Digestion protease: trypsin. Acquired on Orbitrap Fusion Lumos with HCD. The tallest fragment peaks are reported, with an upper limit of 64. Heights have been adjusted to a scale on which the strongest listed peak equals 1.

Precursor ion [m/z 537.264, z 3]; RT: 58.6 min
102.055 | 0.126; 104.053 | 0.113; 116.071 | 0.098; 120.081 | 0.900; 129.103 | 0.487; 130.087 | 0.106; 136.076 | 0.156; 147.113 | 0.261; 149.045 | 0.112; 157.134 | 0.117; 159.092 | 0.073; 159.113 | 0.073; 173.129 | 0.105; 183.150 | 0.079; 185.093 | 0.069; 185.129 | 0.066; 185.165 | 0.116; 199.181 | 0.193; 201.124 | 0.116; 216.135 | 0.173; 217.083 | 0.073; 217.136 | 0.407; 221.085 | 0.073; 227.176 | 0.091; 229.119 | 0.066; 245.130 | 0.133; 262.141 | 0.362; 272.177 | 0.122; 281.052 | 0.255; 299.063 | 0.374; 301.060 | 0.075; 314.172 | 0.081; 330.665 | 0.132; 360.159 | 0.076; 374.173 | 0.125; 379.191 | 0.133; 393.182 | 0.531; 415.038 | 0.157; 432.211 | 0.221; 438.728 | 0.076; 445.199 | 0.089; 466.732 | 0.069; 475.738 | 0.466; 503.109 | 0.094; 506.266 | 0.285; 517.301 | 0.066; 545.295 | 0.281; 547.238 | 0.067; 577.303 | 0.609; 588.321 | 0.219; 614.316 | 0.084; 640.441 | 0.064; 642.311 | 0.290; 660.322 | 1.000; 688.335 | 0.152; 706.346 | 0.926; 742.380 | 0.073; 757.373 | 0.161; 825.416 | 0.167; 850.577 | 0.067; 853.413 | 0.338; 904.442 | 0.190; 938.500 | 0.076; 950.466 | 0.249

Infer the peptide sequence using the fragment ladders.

The precursor ion (m/z 537.264, charge 3+) has a neutral mass of 1608.770 Da.

y ladder from the C-terminus, baseline water + proton = 19.018:
y1 147.113: +128.095 = K
y2 262.141: +115.028 = D
y3 393.182: +131.041 = M
y4 506.266: +113.084 = L/I
y5 577.303: +71.037 = A
y6 706.346: +129.043 = E
y7 853.413: +147.067 = F
y8 950.466: +97.053 = P
Delta (MH+ - last y): 659.31 = a stretch of undetermined residues

b series (read from the N-terminus; start 1.007, a proton):
b2 216.135: +215.128 = a gap that may be K + S (this step gives no order)
b4 432.211: +216.076 = a gap that may be D + T, or E + S (this step gives no order)
b5 545.295: +113.084 = L/I
b6 660.322: +115.027 = D
b7 757.373: +97.051 = P
b8 904.442: +147.069 = F

From these steps alone: [gap 215.128][gap 216.076]LDPFEALMDK. L is written for L/I.

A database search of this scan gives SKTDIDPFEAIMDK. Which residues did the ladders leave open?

The gap of 215.128 is SK, calculated 215.127.
The gap of 216.076 is TD, calculated 216.075.
Calculated mass 1608.771 Da; observed 1608.770 Da.

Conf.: almost certain
Peak assignments:
b6: 660.322
y6: 706.346
immonium F: 120.081
y5: 577.303
y3: 393.182
y1-H2O: 129.103
y8++: 475.738
int PF-CO: 217.136
y2: 262.141
y7: 853.413
b6-H2O: 642.311
y4: 506.266
b5: 545.295
y1: 147.113
y8: 950.466
b4: 432.211
b8: 904.442
b2: 216.135
b7: 757.373
y6-H2O: 688.335
int PF: 245.130
b7++: 379.191
b6++: 330.665
immonium E: 102.055
int PFE: 374.173
int AI-CO: 157.134
int DI-CO: 201.124
immonium M: 104.053
y1-NH3: 130.087
int EAI: 314.172
int DPF: 360.159
int TD: 217.083
y8-H2O++: 466.732
a5: 517.301
int AI: 185.129
int DI: 229.119